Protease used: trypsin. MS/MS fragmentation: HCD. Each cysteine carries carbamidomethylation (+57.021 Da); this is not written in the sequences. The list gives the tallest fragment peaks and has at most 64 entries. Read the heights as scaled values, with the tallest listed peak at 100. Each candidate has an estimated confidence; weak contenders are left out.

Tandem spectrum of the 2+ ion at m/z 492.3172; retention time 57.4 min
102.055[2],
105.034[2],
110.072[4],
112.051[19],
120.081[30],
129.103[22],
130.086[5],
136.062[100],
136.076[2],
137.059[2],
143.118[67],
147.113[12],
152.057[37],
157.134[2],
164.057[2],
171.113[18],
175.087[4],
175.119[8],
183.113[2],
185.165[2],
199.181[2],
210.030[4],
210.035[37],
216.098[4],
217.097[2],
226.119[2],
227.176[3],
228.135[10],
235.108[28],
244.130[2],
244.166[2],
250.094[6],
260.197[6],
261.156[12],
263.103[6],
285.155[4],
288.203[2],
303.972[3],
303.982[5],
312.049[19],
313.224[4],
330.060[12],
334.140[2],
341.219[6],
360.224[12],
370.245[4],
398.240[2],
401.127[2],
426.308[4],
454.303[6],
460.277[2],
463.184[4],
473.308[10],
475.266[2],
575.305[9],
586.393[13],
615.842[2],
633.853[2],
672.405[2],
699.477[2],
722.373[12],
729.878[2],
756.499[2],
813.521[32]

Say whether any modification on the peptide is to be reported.
The answer is no.

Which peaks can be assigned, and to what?
147.11 -> y1 +K | 261.16 -> y2 +N | 360.22 -> y3 +V | 473.31 -> y4 +L | 586.39 -> y5 +I | 699.48 -> y6 +L | 756.50 -> y7 +G | 813.52 -> y8 +G | 171.11 -> b2 +GL | 228.14 -> b3 +G | 285.16 -> b4 +G | 398.24 -> b5 +L | 129.10 -> y1-H2O | 130.09 -> y1-NH3 | 244.13 -> y2-NH3 | 143.12 -> a2 | 370.25 -> a5 | 341.22 -> LGGL internal

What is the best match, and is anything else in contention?
GLGGLILVNK 99%

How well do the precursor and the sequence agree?
+2.4 ppm, based on a calculated m/z of 492.3160.

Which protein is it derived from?
Isoaspartyl peptidase/L-asparaginase (Asrgl1, Q8C0M9), residues 278 to 287.

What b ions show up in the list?
b2, b3, b4 and b5.

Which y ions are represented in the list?
y1, y2, y3, y4, y5, y6, y7 and y8.